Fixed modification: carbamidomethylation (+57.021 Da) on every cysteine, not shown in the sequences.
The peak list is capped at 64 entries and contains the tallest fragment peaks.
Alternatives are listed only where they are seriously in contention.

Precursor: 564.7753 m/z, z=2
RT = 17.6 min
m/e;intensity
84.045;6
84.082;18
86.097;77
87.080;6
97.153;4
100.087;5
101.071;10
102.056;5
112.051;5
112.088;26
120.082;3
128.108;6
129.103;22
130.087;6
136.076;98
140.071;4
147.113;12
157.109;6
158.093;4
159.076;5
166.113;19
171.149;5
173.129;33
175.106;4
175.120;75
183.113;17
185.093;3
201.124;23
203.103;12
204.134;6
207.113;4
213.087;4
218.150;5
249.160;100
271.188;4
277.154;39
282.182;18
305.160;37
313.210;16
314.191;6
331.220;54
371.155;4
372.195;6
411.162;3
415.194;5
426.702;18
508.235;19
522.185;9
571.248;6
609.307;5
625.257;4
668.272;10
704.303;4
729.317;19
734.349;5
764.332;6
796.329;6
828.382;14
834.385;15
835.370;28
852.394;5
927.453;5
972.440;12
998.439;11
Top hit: LYAGDYDRR (confident)
Modifications: none; Precursor mass error: +0.1 ppm; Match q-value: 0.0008; Organism: Paracoccus denitrificans; Neutral mass: 1127.536 Da; Order not shown by the fragments: A3-D5, Y6-D7
Marked peaks:
immonium L/I	86.10
immonium R-NH3	112.09
immonium Y	136.08
y1-H2O	157.11
y1-NH3	158.09
y1	175.12
a2	249.16
b2	277.15
y4 2+	305.16
y2-H2O	313.21
y2-NH3	314.19
y2	331.22
y7 2+	426.70
y8 2+	508.24
y4	609.31
y6-NH3	764.33
y7-H2O	834.39
y7-NH3	835.37
y7	852.39
y8-NH3	998.44

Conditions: Sample from Paracoccus denitrificans PD1222. Sample details: strain: PD1222; material: cells; time: mid-exponential phase; extract: SDS lysate, tryptic peptides (SP3). The peptides come from proteins digested with trypsin. Run on Q Exactive.